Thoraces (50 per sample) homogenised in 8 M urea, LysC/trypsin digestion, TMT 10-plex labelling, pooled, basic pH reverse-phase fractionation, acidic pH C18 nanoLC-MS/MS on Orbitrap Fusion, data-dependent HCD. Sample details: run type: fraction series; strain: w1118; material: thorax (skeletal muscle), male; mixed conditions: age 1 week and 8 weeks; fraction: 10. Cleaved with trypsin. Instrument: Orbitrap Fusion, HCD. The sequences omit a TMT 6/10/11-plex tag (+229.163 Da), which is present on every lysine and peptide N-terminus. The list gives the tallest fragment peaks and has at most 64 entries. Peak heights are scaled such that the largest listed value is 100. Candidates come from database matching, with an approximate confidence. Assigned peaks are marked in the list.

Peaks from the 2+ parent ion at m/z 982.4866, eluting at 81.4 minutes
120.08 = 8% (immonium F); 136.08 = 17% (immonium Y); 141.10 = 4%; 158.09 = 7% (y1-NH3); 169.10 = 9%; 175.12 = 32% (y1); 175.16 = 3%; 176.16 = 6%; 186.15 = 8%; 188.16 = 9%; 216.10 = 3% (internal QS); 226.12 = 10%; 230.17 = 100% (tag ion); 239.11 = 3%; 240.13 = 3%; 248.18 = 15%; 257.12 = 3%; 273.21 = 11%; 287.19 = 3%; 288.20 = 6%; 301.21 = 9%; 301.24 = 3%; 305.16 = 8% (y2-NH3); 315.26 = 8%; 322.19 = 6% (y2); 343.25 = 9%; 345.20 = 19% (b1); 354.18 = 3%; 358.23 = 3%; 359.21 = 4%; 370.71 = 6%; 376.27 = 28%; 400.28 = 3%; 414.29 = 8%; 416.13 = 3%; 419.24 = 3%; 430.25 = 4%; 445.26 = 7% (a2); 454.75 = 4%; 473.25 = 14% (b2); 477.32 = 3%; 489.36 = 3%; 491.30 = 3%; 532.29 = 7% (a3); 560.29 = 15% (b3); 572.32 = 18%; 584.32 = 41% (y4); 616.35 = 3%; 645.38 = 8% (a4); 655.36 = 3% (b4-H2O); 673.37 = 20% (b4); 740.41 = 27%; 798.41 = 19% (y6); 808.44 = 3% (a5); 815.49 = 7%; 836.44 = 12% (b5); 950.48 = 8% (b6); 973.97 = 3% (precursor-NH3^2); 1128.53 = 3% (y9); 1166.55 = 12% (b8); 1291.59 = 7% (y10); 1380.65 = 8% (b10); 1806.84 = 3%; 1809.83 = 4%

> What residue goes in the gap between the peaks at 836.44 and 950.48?
They sit 114.04 apart, and that matches asparagine (N) (residue mass 114.04).

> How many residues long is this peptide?
Peptide length = 14 residues.

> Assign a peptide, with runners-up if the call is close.
DQSLYNTDVDYVFR
Match probability: 0.99
Other candidates: none found

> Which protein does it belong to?
Xaa-Pro dipeptidase (Dip-C, Q9VG79), residues 52 to 65.